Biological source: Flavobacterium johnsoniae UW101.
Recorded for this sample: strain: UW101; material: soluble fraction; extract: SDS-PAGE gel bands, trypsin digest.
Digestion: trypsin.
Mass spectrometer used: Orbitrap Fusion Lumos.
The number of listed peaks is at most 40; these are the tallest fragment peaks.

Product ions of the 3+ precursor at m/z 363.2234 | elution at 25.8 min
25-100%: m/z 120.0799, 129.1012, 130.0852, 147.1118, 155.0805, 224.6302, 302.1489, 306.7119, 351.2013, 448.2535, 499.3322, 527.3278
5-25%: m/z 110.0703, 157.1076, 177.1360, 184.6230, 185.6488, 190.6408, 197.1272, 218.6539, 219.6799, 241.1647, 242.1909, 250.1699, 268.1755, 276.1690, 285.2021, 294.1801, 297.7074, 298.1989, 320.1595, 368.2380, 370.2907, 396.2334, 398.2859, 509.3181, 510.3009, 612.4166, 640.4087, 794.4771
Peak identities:
ion	m/z
y1 +K	147.1118
y2 +F	294.1801
y3 +G	351.2013
y4 +P	448.2535
y4^2	224.6302
b2 +RK	285.2021
b3 +I	398.2859
b4 +E	527.3278
b5 +I	640.4087
b7 +PG	794.4771
y1-H2O	129.1012
y1-NH3	130.0852
y2-H2O	276.1690
b2-NH3	268.1755
b3-H2O^2	190.6408
b4-H2O	509.3181
b4-NH3	510.3009
a3	370.2907
a4	499.3322
a5	612.4166
internal PG	155.0805
internal PGF	302.1489
imm. F	120.0799
Candidates:
  RKIEIPGFK	0.99
Precursor mass error: -6.1 ppm
Taxon: Flavobacterium johnsoniae
Order not shown by the fragments: R1-K2